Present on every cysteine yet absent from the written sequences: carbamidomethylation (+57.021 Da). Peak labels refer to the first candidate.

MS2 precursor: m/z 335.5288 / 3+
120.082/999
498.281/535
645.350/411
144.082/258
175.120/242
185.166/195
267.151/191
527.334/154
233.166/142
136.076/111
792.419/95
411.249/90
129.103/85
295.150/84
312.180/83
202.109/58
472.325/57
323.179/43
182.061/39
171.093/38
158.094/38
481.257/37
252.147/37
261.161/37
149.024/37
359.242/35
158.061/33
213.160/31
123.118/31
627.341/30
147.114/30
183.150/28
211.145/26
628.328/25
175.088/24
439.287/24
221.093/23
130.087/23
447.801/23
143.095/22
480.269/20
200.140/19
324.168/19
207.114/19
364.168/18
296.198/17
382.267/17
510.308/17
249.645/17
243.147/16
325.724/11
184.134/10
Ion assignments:
175.12: y1
312.18: y2
411.25: y3
498.28: y4
249.65: y4 2+
645.35: y5
323.18: y5 2+
792.42: y6
213.16: b2
158.09: y1-NH3
295.15: y2-NH3
480.27: y4-H2O
481.26: y4-NH3
627.34: y5-H2O
628.33: y5-NH3
185.17: a2
233.17: int LF-CO
261.16: int LF
324.17: int SVH
120.08: Imm-F
Ranked matches:
1. VLFFSVHR	0.99
Chemical formula: C49H73N13O10
Precursor error: +4.2 ppm
Share of listed intensity explained: 67%
Precursor neutral mass: 1003.565 Da

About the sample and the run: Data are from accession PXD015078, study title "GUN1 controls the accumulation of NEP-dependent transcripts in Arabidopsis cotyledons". The specimen is from Arabidopsis thaliana. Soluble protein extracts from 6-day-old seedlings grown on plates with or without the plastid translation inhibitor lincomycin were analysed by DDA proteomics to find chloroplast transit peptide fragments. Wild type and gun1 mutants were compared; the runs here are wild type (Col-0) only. Conditions of this sample: strain: Col-0; genotype: wild type; material: seedlings (cotyledons); treatment: lincomycin; time: 6 days after sowing; extract: soluble protein fraction. Protease used: trypsin. The mass spectrometer was Q Exactive.